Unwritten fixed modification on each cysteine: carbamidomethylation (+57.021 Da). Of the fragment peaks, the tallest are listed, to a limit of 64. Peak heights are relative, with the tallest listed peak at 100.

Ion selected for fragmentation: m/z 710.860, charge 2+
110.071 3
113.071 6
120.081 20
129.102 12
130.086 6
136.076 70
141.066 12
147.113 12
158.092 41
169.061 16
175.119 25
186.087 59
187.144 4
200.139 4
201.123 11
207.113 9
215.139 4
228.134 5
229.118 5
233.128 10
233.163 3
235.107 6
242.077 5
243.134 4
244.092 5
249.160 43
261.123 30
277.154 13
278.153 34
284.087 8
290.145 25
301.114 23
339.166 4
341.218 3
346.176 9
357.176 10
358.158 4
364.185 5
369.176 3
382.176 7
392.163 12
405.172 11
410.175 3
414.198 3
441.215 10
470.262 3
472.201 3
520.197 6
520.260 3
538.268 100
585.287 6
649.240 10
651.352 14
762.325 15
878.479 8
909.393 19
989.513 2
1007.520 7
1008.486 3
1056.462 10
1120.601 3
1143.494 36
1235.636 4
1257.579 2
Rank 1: NADLENLLPYMK
Probability correct: 99%
PTMs: none | Explained intensity: 63% | Backbone bonds with an ion: 9 of 11 | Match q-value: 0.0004 | Neutral mass: 1419.705 Da | Stretches of unproven order: N1-A2, N6-L7
Identified fragments: [(129.102, "y1-H2O"), (130.086, "y1-NH3"), (136.076, "imm. Y"), (147.113, "y1"), (158.092, "a2"), (169.061, "b2-NH3"), (186.087, "b2"), (200.139, "int(NL-CO)"), (201.123, "int(DL-CO)"), (215.139, "int(LE-CO)"), (228.134, "int(NL)"), (229.118, "int(DL)"), (243.134, "int(LE)"), (244.092, "int(EN)"), (261.123, "y2-NH3"), (278.153, "y2"), (284.087, "b3-NH3"), (301.114, "b3"), (339.166, "int(LEN-H2O)"), (341.218, "int(NLL)"), (357.176, "int(LEN)"), (358.158, "int(DLE)"), (392.163, "int(PYM)"), (414.198, "b4"), (441.215, "y3"), (470.262, "int(LENL)"), (472.201, "int(DLEN)"), (520.260, "y4-H2O"), (538.268, "y4"), (651.352, "y5"), (878.479, "y7"), (989.513, "y8-H2O"), (1007.520, "y8"), (1120.601, "y9"), (1235.636, "y10"), (1257.579, "b11-NH3")]

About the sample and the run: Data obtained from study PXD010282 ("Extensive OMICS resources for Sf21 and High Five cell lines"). The study covers Spodoptera frugiperda and Trichoplusia ni. Experimental condition: strain: Sf21; material: cells; extract: tryptic peptides, high pH reversed-phase prefractionated; method: MaxQuant Andromeda peak list, HCD FTMS. The peptides result from digestion with trypsin. These are deconvoluted peaks, so an ion of higher charge, the precursor included, can appear at its 1+ m/z.